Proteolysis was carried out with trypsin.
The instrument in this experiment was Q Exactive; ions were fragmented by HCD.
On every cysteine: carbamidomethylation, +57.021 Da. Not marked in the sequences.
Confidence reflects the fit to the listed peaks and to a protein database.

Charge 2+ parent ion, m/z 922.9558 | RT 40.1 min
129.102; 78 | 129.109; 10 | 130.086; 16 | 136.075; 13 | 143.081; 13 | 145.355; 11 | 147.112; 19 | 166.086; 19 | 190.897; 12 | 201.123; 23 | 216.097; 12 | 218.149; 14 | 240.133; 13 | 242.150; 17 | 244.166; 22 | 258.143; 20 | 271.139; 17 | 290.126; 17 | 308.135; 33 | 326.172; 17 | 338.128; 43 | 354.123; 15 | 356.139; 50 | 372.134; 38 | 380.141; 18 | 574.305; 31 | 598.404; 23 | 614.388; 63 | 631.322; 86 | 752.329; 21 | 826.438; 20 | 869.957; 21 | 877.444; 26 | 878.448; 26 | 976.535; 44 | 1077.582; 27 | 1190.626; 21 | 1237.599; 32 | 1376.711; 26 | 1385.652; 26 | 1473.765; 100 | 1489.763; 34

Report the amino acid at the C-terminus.
K, that is, lysine.

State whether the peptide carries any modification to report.
Yes, the peptide carries oxidation on M2.

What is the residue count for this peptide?
Its length is 17 residues.

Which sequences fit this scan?
SM(ox)HPDALTVFVGPCVAK
Confidence: confident

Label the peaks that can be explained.
129.102 (y1-18) | 130.086 (y1-17) | 147.112 (y1) | 201.123 (y2-17) | 218.149 (y2) | 308.135 (b3-64) | 354.123 (b3-18) | 372.134 (b3) | 574.305 (y5) | 631.322 (y6) | 877.444 (y8) | 878.448 (y8 iso1) | 976.535 (y9) | 1077.582 (y10) | 1376.711 (y13) | 1473.765 (y14)

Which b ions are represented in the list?
b3.

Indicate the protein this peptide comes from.
4Fe-4S binding domain protein (HMP0721_1831, E6MIJ6, Pseudoramibacter alactolyticus), residues 310 to 326.